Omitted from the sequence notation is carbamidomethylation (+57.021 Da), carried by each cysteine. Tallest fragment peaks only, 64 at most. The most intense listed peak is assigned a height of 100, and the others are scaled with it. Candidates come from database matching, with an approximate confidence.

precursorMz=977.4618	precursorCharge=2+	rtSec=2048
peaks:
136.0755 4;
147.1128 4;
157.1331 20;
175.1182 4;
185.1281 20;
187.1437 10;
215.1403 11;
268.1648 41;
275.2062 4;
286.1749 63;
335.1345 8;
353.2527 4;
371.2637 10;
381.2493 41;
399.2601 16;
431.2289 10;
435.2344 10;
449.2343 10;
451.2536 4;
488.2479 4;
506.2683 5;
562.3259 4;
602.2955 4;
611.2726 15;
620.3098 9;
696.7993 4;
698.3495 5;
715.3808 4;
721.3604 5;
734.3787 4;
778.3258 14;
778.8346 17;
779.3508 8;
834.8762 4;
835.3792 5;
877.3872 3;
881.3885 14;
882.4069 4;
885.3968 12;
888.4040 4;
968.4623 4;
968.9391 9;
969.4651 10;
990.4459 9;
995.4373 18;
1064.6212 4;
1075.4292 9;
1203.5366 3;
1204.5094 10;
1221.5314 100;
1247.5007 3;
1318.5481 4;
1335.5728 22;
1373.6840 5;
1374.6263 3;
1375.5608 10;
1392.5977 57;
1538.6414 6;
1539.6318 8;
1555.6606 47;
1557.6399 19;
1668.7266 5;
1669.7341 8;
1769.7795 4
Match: AITIYGNPENCTNACKK (prob. 99%)
Molecular formula: C81H132N24O28S2
Error: +0.3 ppm
Intensity explained: 84%
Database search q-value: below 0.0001
Order taken from the database: A1-I2, P8-E9
Explained peaks: 147.1128 -> y1; 275.2062 -> y2; 435.2344 -> y3; 506.2683 -> y4; 620.3098 -> y5; 721.3604 -> y6; 881.3885 -> y7; 995.4373 -> y8; 1221.5314 -> y10; 611.2726 -> y10(2+); 1335.5728 -> y11; 1392.5977 -> y12; 696.7993 -> y12(2+); 1555.6606 -> y13; 778.3258 -> y13(2+); 1668.7266 -> y14; 834.8762 -> y14(2+); 1769.7795 -> y15; 885.3968 -> y15(2+); 185.1281 -> b2; 286.1749 -> b3; 399.2601 -> b4; 562.3259 -> b5; 1203.5366 -> y10-H2O; 1204.5094 -> y10-NH3; 1318.5481 -> y11-NH3; 1375.5608 -> y12-NH3; 1538.6414 -> y13-NH3; 268.1648 -> b3-H2O; 381.2493 -> b4-H2O; 715.3808 -> b7-H2O; 157.1331 -> a2; 371.2637 -> a4; 968.4623 -> precursor-H2O(2+); 968.9391 -> precursor-NH3(2+); 187.1437 -> int IT-CO; 215.1403 -> int IT; 335.1345 -> int YGN; 136.0755 -> imm(Y); 778.8346 -> y13(2+)+i; 835.3792 -> y14(2+)+i; 1539.6318 -> y13-NH3+i; 1669.7341 -> y14+i

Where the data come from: The sample under study is from Nasonia vitripennis. Proteins were cut into peptides with trypsin. Source instrument: Q Exactive HF.